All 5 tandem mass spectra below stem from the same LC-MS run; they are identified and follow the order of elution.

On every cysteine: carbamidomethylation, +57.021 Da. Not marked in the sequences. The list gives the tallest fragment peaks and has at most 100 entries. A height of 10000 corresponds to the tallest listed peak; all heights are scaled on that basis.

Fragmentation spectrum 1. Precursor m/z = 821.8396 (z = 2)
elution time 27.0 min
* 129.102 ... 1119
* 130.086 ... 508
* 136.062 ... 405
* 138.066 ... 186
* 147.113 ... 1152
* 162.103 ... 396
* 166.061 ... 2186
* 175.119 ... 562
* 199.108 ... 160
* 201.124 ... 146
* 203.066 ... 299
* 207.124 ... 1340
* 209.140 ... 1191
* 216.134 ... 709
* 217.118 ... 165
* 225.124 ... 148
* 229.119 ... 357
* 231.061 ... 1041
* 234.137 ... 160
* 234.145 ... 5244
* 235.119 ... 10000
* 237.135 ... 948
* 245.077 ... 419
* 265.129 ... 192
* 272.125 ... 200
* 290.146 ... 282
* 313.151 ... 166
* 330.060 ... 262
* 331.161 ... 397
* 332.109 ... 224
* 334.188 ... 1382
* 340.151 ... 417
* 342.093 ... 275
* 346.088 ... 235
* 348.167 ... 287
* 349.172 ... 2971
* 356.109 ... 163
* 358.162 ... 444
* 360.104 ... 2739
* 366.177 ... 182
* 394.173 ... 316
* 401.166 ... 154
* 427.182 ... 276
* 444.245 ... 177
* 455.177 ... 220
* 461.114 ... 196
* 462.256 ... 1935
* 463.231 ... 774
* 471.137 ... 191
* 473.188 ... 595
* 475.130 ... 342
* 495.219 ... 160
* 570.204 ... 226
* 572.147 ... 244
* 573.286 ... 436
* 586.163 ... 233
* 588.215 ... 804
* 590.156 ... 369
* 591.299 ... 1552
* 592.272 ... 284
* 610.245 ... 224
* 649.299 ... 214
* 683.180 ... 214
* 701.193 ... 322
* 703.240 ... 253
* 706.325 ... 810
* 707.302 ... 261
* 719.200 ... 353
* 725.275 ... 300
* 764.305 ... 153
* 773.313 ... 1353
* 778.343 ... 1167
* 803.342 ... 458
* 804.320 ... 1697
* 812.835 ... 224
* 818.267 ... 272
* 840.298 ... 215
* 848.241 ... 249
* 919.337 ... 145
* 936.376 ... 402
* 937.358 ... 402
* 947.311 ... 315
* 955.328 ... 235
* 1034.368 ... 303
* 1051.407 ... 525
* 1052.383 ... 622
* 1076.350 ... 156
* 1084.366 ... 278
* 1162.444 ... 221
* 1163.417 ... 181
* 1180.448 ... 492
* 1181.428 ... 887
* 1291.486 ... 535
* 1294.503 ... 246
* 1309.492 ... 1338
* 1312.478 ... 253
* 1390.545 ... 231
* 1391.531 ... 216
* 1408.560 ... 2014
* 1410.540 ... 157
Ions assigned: 147.11 is y1, 234.15 is y2, 349.17 is y3, 462.26 is y4, 591.30 is y5, 706.33 is y6, 936.38 is y8, 1051.41 is y9, 1180.45 is y10, 1309.49 is y11, 1408.56 is y12, 773.31 is y13 2+, 235.12 is b2, 334.19 is b3, 463.23 is b4, 592.27 is b5, 707.30 is b6, 937.36 is b8, 1052.38 is b9, 1181.43 is b10, 1294.50 is b11, 129.10 is y1-H2O, 130.09 is y1-NH3, 216.13 is y2-H2O, 217.12 is y2-NH3, 331.16 is y3-H2O, 444.25 is y4-H2O, 573.29 is y5-H2O, 803.34 is y7-H2O, 1162.44 is y10-H2O, 1291.49 is y11-H2O, 1390.55 is y12-H2O, 764.31 is y13-H2O 2+, 804.32 is b7-H2O, 919.34 is b8-H2O, 1034.37 is b9-H2O, 1163.42 is b10-H2O, 1391.53 is b12-H2O, 207.12 is a2, 812.84 is precursor-H2O 2+, 201.12 is int(VE-CO), 203.07 is int(DS), 209.14 is int(HV-CO), 229.12 is int(VE), 231.06 is int(DD), 237.14 is int(HV), 245.08 is int(ED), 340.15 is int(VEE-H2O), 342.09 is int(EDD-H2O), 346.09 is int(DDD), 348.17 is int(HVE-H2O), 358.16 is int(VEE), 360.10 is int(EDD), 366.18 is int(HVE), 461.11 is int(DDDD), 473.19 is int(VEED), 475.13 is int(EDDD), 495.22 is int(HVEE)
Peptide call: PHVEEDDDDELDSK
Probability correct: 99%
Competing matches: nothing close
Monoisotopic mass: 1641.6642 Da; Precursor mass error: +0.3 ppm; Intensity explained: 80%; Protein's organism: Homo sapiens

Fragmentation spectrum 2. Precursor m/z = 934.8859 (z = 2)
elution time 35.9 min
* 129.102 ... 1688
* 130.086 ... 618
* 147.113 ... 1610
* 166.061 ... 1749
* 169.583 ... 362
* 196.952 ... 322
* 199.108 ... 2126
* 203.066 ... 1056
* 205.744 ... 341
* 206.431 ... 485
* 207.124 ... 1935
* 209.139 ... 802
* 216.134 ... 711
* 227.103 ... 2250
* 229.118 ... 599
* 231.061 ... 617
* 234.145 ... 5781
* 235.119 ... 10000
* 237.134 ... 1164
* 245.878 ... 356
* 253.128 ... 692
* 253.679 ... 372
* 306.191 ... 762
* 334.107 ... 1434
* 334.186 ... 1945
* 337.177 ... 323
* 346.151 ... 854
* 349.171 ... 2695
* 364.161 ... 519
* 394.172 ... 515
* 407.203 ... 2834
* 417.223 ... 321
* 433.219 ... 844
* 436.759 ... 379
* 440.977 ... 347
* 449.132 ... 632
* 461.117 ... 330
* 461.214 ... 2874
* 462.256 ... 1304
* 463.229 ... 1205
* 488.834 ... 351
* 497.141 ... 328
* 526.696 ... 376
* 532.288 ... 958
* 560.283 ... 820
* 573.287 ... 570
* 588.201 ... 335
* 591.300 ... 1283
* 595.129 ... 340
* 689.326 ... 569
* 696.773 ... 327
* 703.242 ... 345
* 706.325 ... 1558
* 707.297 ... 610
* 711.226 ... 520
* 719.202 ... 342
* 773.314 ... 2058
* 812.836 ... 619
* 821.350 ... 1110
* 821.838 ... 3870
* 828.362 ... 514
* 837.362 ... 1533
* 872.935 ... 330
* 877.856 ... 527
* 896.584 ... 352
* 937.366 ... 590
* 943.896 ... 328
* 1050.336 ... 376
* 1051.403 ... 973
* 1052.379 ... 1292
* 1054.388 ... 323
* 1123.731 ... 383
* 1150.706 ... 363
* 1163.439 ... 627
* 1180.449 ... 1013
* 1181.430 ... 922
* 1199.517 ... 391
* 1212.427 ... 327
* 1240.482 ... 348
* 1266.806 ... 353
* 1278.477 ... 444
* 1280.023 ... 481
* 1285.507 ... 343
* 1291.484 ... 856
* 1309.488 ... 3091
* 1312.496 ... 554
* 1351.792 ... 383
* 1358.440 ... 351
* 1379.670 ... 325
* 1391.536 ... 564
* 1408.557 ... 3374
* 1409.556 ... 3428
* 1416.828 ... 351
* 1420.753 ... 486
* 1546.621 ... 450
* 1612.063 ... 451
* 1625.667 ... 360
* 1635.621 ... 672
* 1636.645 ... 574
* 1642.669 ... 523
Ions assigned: 147.11 is y1, 234.15 is y2, 349.17 is y3, 462.26 is y4, 591.30 is y5, 706.33 is y6, 821.35 is y7, 1051.40 is y9, 1180.45 is y10, 1309.49 is y11, 1408.56 is y12, 773.31 is y13 2+, 1642.67 is y14, 821.84 is y14 2+, 227.10 is b2, 461.21 is b4, 560.28 is b5, 689.33 is b6, 1163.44 is b10, 1278.48 is b11, 1635.62 is b14, 129.10 is y1-H2O, 130.09 is y1-NH3, 216.13 is y2-H2O, 573.29 is y5-H2O, 1291.48 is y11-H2O, 1391.54 is y12-NH3, 812.84 is y14-H2O 2+, 199.11 is a2, 433.22 is a4, 532.29 is a5, 203.07 is int(DS), 207.12 is int(PH-CO), 209.14 is int(HV-CO), 229.12 is int(VE), 231.06 is int(DD), 235.12 is int(PH), 237.13 is int(HV), 334.19 is int(PHV), 346.15 is int(EPH-H2O), 364.16 is int(EPH), 461.12 is int(DDDD), 463.23 is int(EPHV), 707.30 is int(PHVEED), 1409.56 is y12 13C
Peptide call: PEPHVEEDDDDELDSK
Probability correct: 99%
Competing matches: nothing close
Monoisotopic mass: 1867.7596 Da; Precursor mass error: -1.2 ppm; Intensity explained: 71%; Protein's organism: Homo sapiens

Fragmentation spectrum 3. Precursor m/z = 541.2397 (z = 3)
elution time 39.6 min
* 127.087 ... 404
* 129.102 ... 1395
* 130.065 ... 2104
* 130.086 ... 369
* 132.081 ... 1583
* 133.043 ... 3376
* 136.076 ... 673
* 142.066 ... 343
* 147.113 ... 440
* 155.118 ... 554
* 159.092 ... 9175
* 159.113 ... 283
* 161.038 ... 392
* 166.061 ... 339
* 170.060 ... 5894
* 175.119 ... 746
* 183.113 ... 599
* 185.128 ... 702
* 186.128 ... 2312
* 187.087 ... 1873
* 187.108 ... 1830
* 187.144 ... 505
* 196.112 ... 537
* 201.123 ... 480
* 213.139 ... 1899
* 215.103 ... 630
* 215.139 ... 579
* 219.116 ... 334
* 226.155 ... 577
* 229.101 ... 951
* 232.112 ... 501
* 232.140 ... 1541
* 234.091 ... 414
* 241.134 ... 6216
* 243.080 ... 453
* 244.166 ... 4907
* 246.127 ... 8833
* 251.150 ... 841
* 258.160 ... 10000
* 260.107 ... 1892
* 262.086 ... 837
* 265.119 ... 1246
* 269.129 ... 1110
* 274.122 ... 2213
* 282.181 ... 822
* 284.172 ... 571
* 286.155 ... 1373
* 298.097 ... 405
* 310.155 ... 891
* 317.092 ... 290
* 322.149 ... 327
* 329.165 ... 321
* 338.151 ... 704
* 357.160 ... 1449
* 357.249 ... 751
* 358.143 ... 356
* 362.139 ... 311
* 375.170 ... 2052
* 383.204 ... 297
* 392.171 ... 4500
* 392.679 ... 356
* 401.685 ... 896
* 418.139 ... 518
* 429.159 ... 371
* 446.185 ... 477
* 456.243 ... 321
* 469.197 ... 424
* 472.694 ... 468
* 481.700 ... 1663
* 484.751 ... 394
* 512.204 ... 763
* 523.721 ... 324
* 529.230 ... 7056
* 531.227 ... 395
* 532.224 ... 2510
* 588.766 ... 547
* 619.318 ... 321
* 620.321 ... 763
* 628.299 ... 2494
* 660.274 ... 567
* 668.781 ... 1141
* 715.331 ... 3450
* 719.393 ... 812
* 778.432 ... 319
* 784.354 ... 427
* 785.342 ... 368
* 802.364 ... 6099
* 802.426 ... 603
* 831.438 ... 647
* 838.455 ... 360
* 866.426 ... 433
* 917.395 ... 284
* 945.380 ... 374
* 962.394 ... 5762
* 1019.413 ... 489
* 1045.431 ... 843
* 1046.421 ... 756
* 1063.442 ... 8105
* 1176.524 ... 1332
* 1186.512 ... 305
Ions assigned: 175.12 is y1, 232.14 is y2, 392.17 is y3, 529.23 is y4, 265.12 is y4 2+, 628.30 is y5, 715.33 is y6, 802.36 is y7, 401.69 is y7 2+, 962.39 is y8, 481.70 is y8 2+, 1063.44 is y9, 532.22 is y9 2+, 1176.52 is y10, 588.77 is y10 2+, 668.78 is y11 2+, 286.16 is b2, 446.19 is b3, 512.20 is y4-NH3, 784.35 is y7-H2O, 785.34 is y7-NH3, 392.68 is y7-H2O 2+, 472.69 is y8-H2O 2+, 1045.43 is y9-H2O, 1046.42 is y9-NH3, 660.27 is y11-NH3 2+, 258.16 is a2, 159.11 is int(SV-CO), 187.11 is int(SV), 187.14 is int(LT-CO), 215.14 is int(LT), 232.11 is int(VC-CO), 234.09 is int(TC-CO), 246.13 is int(CL-CO), 260.11 is int(VC), 262.09 is int(TC), 274.12 is int(CL), 298.10 is int(HC), 357.16 is int(CLT-H2O), 375.17 is int(CLT), 133.04 is imm(C(cam)), 159.09 is imm(W)
Peptide call: WVCLTCSSVHCGR
Probability correct: 99%
Competing matches: nothing close
Monoisotopic mass: 1620.6959 Da; Precursor mass error: +0.8 ppm; Intensity explained: 65%; Protein's organism: Homo sapiens

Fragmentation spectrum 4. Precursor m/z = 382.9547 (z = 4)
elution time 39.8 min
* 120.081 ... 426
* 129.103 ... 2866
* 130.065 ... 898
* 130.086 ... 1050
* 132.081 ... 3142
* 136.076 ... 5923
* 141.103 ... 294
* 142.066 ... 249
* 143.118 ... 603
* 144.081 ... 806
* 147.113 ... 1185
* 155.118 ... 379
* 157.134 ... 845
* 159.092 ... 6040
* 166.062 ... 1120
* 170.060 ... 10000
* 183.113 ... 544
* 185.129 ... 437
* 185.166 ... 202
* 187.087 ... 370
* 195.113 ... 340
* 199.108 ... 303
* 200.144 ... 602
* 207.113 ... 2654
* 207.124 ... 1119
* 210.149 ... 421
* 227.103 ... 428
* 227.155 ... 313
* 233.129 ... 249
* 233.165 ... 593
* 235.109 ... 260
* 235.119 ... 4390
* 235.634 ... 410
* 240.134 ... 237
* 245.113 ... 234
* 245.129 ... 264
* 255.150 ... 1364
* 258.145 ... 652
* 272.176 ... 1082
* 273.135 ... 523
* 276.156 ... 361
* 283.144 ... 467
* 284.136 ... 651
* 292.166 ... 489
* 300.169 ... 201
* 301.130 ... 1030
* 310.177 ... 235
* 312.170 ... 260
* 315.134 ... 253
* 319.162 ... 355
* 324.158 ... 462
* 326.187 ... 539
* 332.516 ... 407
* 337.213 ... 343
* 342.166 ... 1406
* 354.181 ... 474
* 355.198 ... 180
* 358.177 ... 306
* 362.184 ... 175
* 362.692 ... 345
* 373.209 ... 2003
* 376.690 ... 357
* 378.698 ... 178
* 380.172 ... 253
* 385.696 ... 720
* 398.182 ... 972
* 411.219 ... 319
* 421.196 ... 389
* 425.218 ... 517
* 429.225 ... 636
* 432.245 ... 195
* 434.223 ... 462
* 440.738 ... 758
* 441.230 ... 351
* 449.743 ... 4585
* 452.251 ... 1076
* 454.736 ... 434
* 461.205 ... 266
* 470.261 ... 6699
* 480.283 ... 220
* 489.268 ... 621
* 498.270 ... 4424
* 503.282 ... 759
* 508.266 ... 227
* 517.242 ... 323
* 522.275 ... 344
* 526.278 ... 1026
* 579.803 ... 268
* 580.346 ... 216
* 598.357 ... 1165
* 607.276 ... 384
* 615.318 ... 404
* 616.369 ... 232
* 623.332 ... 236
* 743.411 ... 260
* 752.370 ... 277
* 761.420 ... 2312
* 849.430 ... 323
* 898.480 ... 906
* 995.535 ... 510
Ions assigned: 147.11 is y1, 276.16 is y2, 373.21 is y3, 470.26 is y4, 235.63 is y4 2+, 598.36 is y5, 761.42 is y6, 898.48 is y7, 449.74 is y7 2+, 995.54 is y8, 498.27 is y8 2+, 332.52 is y8 3+, 579.80 is y9 2+, 615.32 is y10 2+, 300.17 is b2, 129.10 is y1-H2O, 130.09 is y1-NH3, 258.15 is y2-H2O, 355.20 is y3-H2O, 452.25 is y4-H2O, 580.35 is y5-H2O, 743.41 is y6-H2O, 440.74 is y7-H2O 2+, 441.23 is y7-NH3 2+, 489.27 is y8-H2O 2+, 272.18 is a2, 378.70 is precursor-NH3 4+, 157.13 is int(LA-CO), 185.13 is int(LA), 195.11 is int(PP), 199.11 is int(PE-CO), 207.11 is int(AY-CO), 207.12 is int(PH-CO), 227.10 is int(PE), 235.11 is int(AY), 235.12 is int(PH), 273.14 is int(HY-CO), 292.17 is int(YK), 301.13 is int(HY), 324.16 is int(PPE), 398.18 is int(YPH), 429.23 is int(HYK), 526.28 is int(PHYK), 623.33 is int(PHYKP), 136.08 is imm(Y), 159.09 is imm(W)
Peptide call: WLAYPHYKPPEK
Probability correct: 99%
Competing matches: nothing close
Monoisotopic mass: 1527.7874 Da; Precursor mass error: +1.5 ppm; Intensity explained: 64%; Protein's organism: Homo sapiens

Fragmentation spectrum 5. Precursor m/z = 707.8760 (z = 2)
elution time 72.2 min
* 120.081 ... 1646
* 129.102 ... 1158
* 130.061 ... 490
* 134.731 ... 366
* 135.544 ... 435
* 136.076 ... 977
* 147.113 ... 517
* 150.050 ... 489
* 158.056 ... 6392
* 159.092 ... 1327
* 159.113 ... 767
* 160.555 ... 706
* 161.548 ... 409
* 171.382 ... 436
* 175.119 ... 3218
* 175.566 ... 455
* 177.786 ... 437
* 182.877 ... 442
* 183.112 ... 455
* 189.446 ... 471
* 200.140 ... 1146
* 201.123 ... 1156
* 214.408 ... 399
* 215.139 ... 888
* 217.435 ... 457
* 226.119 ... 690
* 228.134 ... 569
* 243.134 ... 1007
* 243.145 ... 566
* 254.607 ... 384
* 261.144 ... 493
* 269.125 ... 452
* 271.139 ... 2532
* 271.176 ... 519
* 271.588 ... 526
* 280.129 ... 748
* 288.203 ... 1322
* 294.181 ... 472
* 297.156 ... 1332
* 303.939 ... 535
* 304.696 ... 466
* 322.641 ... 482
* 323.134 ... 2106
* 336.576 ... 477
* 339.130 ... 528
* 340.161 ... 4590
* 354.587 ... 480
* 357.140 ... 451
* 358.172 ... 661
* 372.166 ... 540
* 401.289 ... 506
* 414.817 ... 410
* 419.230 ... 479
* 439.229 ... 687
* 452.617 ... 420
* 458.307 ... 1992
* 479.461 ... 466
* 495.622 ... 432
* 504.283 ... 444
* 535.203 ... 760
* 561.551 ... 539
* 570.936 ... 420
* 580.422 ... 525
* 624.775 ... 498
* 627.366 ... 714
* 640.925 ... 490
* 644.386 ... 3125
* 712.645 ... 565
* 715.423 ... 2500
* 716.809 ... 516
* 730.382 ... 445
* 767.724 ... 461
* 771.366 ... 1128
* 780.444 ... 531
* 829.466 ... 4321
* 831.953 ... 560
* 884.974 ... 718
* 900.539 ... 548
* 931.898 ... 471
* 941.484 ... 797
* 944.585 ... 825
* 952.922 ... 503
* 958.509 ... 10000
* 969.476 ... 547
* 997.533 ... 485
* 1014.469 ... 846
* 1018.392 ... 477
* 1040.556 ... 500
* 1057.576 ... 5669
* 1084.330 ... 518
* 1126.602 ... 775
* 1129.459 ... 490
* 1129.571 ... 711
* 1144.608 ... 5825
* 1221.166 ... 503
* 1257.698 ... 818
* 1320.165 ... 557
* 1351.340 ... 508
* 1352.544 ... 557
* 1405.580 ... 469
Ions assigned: 175.12 is y1, 288.20 is y2, 401.29 is y3, 458.31 is y4, 644.39 is y5, 715.42 is y6, 829.47 is y7, 958.51 is y8, 1057.58 is y9, 1144.61 is y10, 1257.70 is y11, 158.06 is b1, 271.14 is b2, 358.17 is b3, 771.37 is b7, 1014.47 is b9, 271.18 is y2-NH3, 627.37 is y5-NH3, 941.48 is y8-NH3, 1040.56 is y9-NH3, 1126.60 is y10-H2O, 340.16 is b3-H2O, 439.23 is b4-H2O, 130.06 is a1, 243.15 is a2, 183.11 is int(LS-H2O), 201.12 is int(LS), 372.17 is int(NAW), 159.09 is imm(W)
Peptide call: (+43.01)-NLSVENAWGILR
Probability correct: 99%
Competing matches: nothing close
Monoisotopic mass: 1413.7365 Da; Precursor mass error: +0.7 ppm; Intensity explained: 60%; Protein's organism: Homo sapiens

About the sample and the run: Taxonomy: Homo sapiens. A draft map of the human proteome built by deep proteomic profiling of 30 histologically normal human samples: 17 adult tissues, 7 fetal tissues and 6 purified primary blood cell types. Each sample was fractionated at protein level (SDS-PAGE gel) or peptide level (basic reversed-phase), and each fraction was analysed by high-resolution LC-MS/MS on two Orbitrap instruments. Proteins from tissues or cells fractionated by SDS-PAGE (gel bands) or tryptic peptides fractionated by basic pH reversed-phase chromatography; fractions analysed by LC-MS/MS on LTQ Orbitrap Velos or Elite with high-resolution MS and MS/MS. Recorded for this sample: clinical group: histologically normal; time: adult; material: CD4+ T cells; extract: basic reversed-phase peptide fractionation; method: basic reversed-phase fractionation, LTQ Orbitrap Elite; fraction: 13. Peptides were fragmented with HCD.